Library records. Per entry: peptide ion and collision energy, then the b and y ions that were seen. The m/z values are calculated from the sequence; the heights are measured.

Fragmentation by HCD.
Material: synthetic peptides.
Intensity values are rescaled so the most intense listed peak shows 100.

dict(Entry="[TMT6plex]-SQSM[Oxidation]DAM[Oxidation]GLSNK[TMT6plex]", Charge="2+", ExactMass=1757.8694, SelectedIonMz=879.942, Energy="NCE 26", ions=[(794.355, 100, "b5"), (965.529, 85, "y7"), (577.351, 35, "y3"), (747.456, 30, "y5"), (376.276, 26, "y1"), (445.261, 23, "b2"), (490.319, 21, "y2"), (865.392, 16, "b6"), (317.202, 15, "b1"), (1182.533, 14, "b9"), (532.293, 12, "b3"), (894.492, 11, "y6"), (1012.428, 11, "b7"), (1080.556, 10, "y8"), (1269.565, 9, "b10"), (679.328, 8, "b4"), (1314.623, 8, "y10"), (1383.608, 8, "b11"), (690.435, 7, "y4"), (1069.449, 4, "b8"), (1442.682, 4, "y11"), (721.844, 3, "y11++")])

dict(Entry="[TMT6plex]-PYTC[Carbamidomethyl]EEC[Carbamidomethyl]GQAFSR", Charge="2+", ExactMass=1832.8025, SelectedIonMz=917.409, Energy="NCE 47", ions=[(175.119, 100, "y1"), (490.286, 55, "b2"), (591.334, 38, "b3"), (880.407, 28, "b5"), (262.151, 26, "y2"), (751.365, 24, "b4"), (1009.450, 20, "b6"), (409.219, 17, "y3"), (480.257, 17, "y4"), (825.367, 16, "y7"), (665.337, 11, "y6"), (327.223, 9, "b1"), (954.410, 9, "y8"), (413.187, 5, "y7++"), (608.315, 5, "y5"), (1083.452, 4, "y9"), (1169.480, 4, "b7")])

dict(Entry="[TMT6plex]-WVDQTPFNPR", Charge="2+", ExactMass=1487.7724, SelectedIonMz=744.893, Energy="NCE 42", ions=[(630.336, 100, "y5"), (416.250, 68, "b1"), (859.442, 66, "y7"), (272.172, 60, "y2"), (758.403, 32, "b4"), (515.318, 29, "b2"), (175.119, 28, "y1"), (974.469, 9, "y8"), (1073.537, 9, "y9"), (386.215, 8, "y3"), (731.383, 7, "y6"), (315.672, 3, "y5++"), (430.225, 3, "y7++"), (533.283, 3, "y4"), (1103.572, 3, "b7"), (1217.615, 1, "b8")])

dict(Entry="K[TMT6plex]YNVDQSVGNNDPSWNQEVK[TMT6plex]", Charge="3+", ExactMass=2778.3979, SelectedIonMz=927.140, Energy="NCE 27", ions=[(608.830, 100, "y8++"), (846.488, 70, "y5"), (376.276, 68, "y1"), (1216.652, 62, "y8"), (475.344, 43, "y2"), (604.387, 43, "y3"), (849.467, 35, "b5"), (732.445, 32, "y4"), (734.440, 30, "b4"), (977.525, 30, "b6"), (1163.626, 30, "b8"), (1064.557, 22, "b7"), (532.782, 19, "b7++"), (1032.568, 19, "y6"), (808.897, 16, "y12++"), (521.328, 14, "b2"), (635.371, 11, "b3"), (666.343, 11, "y9++"), (782.384, 11, "b12++"), (1563.760, 11, "b12"), (724.870, 8, "b11++"), (858.431, 8, "y13++"), (1119.600, 8, "y7"), (1220.647, 8, "b9"), (1331.679, 8, "y9"), (1616.787, 8, "y12"), (489.266, 5, "b6++"), (582.317, 5, "b8++"), (610.827, 5, "b9++"), (723.365, 5, "y10++"), (1445.722, 5, "y10")])

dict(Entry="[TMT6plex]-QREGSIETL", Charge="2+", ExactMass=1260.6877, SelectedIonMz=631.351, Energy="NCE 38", ions=[(515.280, 100, "b7++"), (565.804, 40, "b8++"), (233.150, 34, "y2"), (394.217, 20, "b5++"), (132.102, 18, "y1"), (450.759, 15, "b6++"), (1029.553, 13, "b7"), (900.510, 7, "b6"), (358.229, 5, "b1"), (787.426, 5, "b5"), (350.701, 4, "b4++"), (514.330, 4, "b2"), (904.473, 3, "y8"), (362.192, 2, "y3"), (700.394, 2, "b4"), (1130.600, 2, "b8"), (643.372, 1, "b3")])

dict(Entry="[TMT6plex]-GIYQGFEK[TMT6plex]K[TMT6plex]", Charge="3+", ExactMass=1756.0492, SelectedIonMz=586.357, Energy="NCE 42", ions=[(400.276, 100, "b2"), (287.192, 96, "b1"), (376.276, 83, "y1"), (691.398, 63, "b4"), (679.398, 58, "y7++"), (563.339, 56, "b3"), (748.419, 37, "b5"), (367.270, 35, "y2++"), (1024.530, 34, "b7"), (533.837, 33, "y5++"), (1066.666, 29, "y5"), (597.866, 26, "y6++"), (733.534, 16, "y2"), (431.792, 14, "y3++"), (862.576, 14, "y3"), (895.488, 13, "b6"), (735.940, 12, "y8++"), (1009.645, 8, "y4"), (505.326, 7, "y4++")])

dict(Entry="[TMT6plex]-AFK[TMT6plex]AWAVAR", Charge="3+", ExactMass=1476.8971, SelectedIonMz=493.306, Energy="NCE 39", ions=[(567.347, 100, "b6++"), (175.119, 79, "y1"), (531.829, 60, "b5++"), (616.881, 38, "b7++"), (438.789, 35, "b4++"), (589.356, 21, "y8++"), (652.400, 21, "b8++"), (301.207, 15, "b1"), (403.270, 15, "b3++"), (416.262, 11, "y4"), (673.378, 11, "y6"), (602.341, 8, "y5"), (515.822, 7, "y7++"), (246.156, 6, "y2"), (448.276, 6, "b2"), (345.224, 5, "y3")])

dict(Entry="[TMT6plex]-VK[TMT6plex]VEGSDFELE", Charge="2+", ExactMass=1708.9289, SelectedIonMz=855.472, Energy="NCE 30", ions=[(725.403, 100, "b9++"), (587.348, 46, "b7++"), (781.945, 45, "b10++"), (660.882, 18, "b8++"), (261.145, 6, "y2"), (148.060, 3, "y1"), (1173.688, 3, "b7"), (329.239, 2, "b1"), (529.834, 2, "b6++"), (686.497, 2, "b2"), (914.608, 2, "b4"), (1449.799, 2, "b9"), (486.318, 1, "b5++"), (785.565, 1, "b3"), (1320.756, 1, "b8")])

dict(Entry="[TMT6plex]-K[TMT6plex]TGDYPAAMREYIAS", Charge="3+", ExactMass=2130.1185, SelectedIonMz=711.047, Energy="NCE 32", ions=[(430.766, 100, "b4++"), (512.297, 15, "b5++"), (631.861, 10, "b8++"), (1108.546, 10, "y10"), (1271.609, 10, "y11"), (596.342, 7, "b7++"), (860.524, 5, "b4"), (177.087, 4, "y2"), (697.381, 4, "b9++"), (294.218, 3, "b1++"), (560.824, 3, "b6++"), (921.485, 3, "b12++"), (940.456, 3, "y8"), (978.027, 3, "b13++"), (1011.493, 3, "y9"), (106.050, 2, "y1"), (344.742, 2, "b2++"), (373.252, 2, "b3++"), (869.419, 2, "y7"), (1023.588, 2, "b5"), (1013.545, 1, "b14++")])

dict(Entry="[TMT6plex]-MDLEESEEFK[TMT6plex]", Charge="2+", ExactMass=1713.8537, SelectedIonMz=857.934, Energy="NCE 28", ions=[(476.238, 100, "b2"), (361.211, 33, "b1"), (376.276, 33, "y1"), (523.344, 33, "y2"), (718.364, 33, "b4"), (847.407, 33, "b5"), (868.461, 33, "y5"), (1239.631, 33, "y8")])